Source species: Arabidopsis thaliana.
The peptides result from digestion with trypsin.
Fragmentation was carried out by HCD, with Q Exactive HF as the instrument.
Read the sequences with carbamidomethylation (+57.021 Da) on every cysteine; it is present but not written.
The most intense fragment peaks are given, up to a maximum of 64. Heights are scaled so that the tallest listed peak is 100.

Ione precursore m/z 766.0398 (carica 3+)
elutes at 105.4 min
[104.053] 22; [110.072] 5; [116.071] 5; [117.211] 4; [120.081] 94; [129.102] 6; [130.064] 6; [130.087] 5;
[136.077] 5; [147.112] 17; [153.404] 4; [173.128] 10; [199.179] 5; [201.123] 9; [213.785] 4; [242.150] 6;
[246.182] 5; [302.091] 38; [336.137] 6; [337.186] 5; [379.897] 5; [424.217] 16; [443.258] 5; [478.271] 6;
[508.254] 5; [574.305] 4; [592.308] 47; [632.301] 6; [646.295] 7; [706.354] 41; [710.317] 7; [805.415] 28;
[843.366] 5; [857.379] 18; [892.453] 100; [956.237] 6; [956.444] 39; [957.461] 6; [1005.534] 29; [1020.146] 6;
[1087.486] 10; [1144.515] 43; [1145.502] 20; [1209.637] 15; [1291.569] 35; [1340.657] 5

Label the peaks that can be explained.
y1 = 147.112; y2 = 337.186; y3 = 424.217; y5 = 592.308; y6 = 706.354; y7 = 805.415; y8 = 892.453; y9 = 1005.534; y11 = 1209.637; y12 = 1340.657; b5 = 508.254; b7 = 710.317; b8 = 857.379; b9 = 956.444; b10 = 1087.486; b11 = 1144.515; b12 = 1291.569; b12^2 = 646.295; y1-H2O = 129.102; y1-NH3 = 130.087; y5-H2O = 574.305; IS-CO internal = 173.128; IS internal = 201.123; MGF internal = 336.137; imm M = 104.053; imm H = 110.072; imm F = 120.081

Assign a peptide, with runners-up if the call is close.
  IADAHSDFVMGFISVNPASW[Trp->Kynurenin]K (confidence 90%)

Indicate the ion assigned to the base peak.
The ion at m/z 892.453 is y8, corresponding to the last 8 residues (SVNPASWK), charge 1+.

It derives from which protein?
Uridine 5'-monophosphate synthase (PYRE-F, Q42586), residues 380 to 400; number of other genes with the same peptide: 2.